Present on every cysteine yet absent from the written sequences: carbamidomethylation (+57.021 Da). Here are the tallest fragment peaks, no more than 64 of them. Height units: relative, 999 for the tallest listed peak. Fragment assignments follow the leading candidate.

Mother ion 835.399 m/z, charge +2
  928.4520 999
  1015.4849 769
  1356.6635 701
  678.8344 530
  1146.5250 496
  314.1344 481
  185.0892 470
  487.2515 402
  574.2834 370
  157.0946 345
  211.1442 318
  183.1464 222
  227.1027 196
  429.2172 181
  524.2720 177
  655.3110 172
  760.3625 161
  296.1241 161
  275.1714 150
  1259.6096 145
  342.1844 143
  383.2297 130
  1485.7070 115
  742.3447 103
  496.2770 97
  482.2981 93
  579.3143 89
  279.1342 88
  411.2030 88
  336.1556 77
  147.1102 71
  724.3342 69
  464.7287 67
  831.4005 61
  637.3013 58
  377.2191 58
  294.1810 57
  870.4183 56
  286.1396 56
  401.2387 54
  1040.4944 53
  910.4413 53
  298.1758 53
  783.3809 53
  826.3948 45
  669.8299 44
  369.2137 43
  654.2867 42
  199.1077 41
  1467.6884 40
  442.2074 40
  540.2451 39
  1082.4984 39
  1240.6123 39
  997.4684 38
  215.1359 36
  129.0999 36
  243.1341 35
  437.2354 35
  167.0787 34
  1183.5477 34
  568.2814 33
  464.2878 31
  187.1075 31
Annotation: y3 +GAK = 275.1714, y5 +PD = 487.2515, y6 +S = 574.2834, y7 +W = 760.3625, y8 +A = 831.4005, y9 +P = 928.4520, y9^2 = 464.7287, y10 +S = 1015.4849, y11 +M = 1146.5250, y12 +L = 1259.6096, y13 +P = 1356.6635, y13^2 = 678.8344, y14 +E = 1485.7070, b2 +SP = 185.0892, b3 +E = 314.1344, b5 +PL = 524.2720, b6 +M = 655.3110, b7 +S = 742.3447, b9 +PA = 910.4413, b11 +WS = 1183.5477, y1-H2O = 129.0999, y10-H2O = 997.4684, y13-H2O^2 = 669.8299, y14-H2O = 1467.6884, b3-H2O = 296.1241, b6-H2O = 637.3013, b7-H2O = 724.3342, a2 = 157.0946, a3 = 286.1396, a5 = 496.2770, precursor-H2O^2 = 826.3948, internal PL-CO = 183.1464, internal PE-CO = 199.1077, internal PL = 211.1442, internal PE = 227.1027, internal PLM = 342.1844, internal PLMS = 429.2172, internal PEPL = 437.2354, internal SPAW = 442.2074, internal PEPLM = 568.2814, internal PAWSPD = 654.2867
Possible identities:
#1 SPEPLMSPAWSPDGAK - 99%
Chemical formula: C74H112N18O24S; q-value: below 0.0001; From protein: Tol-Pal system protein TolB (tolB, Q7N6T6); Protein positions: 198-213; Protein's organism: Photorhabdus laumondii; Neutral mass: 1668.783 Da

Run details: Organism: Photorhabdus laumondii. Proteins were proteolysed with trypsin. For these measurements the instrument was Q Exactive.